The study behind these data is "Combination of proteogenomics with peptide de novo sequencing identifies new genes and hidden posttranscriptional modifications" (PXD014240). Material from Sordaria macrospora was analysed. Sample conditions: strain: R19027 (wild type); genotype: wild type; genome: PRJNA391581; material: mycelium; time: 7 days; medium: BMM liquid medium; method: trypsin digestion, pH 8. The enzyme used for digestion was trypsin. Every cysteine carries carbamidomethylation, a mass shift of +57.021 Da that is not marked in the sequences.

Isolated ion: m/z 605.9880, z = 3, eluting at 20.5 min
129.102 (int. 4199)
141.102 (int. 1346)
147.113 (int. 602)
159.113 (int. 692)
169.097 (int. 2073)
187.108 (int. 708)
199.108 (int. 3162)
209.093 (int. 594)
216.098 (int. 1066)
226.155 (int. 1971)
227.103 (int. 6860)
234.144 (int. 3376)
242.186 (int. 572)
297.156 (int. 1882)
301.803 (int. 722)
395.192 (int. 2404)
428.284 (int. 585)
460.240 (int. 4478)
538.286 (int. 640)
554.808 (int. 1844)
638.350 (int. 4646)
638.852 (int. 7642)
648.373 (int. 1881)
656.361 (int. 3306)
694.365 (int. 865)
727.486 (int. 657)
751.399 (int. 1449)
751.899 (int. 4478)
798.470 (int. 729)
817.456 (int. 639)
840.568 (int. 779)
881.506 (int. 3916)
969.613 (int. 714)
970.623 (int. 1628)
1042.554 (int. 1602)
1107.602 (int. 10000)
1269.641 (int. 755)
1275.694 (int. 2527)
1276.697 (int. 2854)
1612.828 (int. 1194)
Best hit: VSQPEPAPEPKPVPESK 0.99
Modified residues: none; Precursor mass error: +0.4 ppm; Share of listed intensity explained: 72%; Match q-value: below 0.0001; Source protein: SANT domain-containing protein (SMACR_04153, A0A8S8ZS88); Protein positions: 850-866; Order not shown by the fragments: V1-S2, P4-E5, P6-A7, P8-E9, P10-K11, P12-V13, P14-E15
Fragment annotation:
129.102 (int. 4199) <y1-H2O+>
141.102 (int. 1346) <?>
147.113 (int. 602) <y1+>
159.113 (int. 692) <a2+>
169.097 (int. 2073) <b2-H2O+>
187.108 (int. 708) <b2+>
199.108 (int. 3162) <PE-CO internal>
209.093 (int. 594) <PE-H2O internal>
216.098 (int. 1066) <SQ internal>
226.155 (int. 1971) <PK internal>
227.103 (int. 6860) <PE internal>
234.144 (int. 3376) <y2+>
242.186 (int. 572) <?>
297.156 (int. 1882) <b3-H2O+>
301.803 (int. 722) <?>
395.192 (int. 2404) <b4-NH3+>
428.284 (int. 585) <?>
460.240 (int. 4478) <y4+>
538.286 (int. 640) <?>
554.808 (int. 1844) <?>
638.350 (int. 4646) <y12++>
638.852 (int. 7642) <?>
648.373 (int. 1881) <PEPKPV internal>
656.361 (int. 3306) <y6+>
694.365 (int. 865) <y13-NH3++>
727.486 (int. 657) <?>
751.399 (int. 1449) <y14++>
751.899 (int. 4478) <?>
798.470 (int. 729) <?>
817.456 (int. 639) <?>
840.568 (int. 779) <?>
881.506 (int. 3916) <y8+>
969.613 (int. 714) <?>
970.623 (int. 1628) <?>
1042.554 (int. 1602) <?>
1107.602 (int. 10000) <y10+>
1269.641 (int. 755) <?>
1275.694 (int. 2527) <y12+>
1276.697 (int. 2854) <y12+ M+1>
1612.828 (int. 1194) <y15-NH3+>